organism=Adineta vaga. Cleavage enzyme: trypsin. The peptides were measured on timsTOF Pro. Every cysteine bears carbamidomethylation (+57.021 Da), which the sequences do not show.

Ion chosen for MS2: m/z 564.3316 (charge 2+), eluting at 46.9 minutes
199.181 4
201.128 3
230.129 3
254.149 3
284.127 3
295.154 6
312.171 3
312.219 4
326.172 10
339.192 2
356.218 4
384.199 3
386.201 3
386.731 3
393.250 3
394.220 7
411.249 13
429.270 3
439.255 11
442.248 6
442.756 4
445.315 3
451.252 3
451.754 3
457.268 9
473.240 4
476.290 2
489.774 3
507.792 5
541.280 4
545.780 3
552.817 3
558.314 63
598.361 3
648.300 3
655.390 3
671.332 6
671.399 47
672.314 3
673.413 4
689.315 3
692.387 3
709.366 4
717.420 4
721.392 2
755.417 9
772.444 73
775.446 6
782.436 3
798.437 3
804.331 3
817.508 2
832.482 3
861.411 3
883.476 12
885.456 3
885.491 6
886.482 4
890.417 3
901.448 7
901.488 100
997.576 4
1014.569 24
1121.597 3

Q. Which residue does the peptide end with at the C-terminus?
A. The residue is arginine (R).

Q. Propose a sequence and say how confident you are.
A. ILETIFVHR (99%)

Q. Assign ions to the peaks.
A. a2 = 199.181 | y2-NH3 = 295.154 | b3 = 356.218 | y6++ = 386.731 | y3-NH3 = 394.220 | y3 = 411.249 | a4 = 429.270 | b4-H2O = 439.255 | y7-H2O++ = 442.248 | y7++ = 451.252 | b4 = 457.268 | y8++ = 507.792 | y4-NH3 = 541.280 | y4 = 558.314 | y5 = 671.399 | b6 = 717.420 | y6-NH3 = 755.417 | y6 = 772.444 | y7-H2O = 883.476 | y7 = 901.488 | y8 = 1014.569

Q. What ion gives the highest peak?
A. m/z 901.488, ion y7, the last 7 residues (ETIFVHR), charge 1+.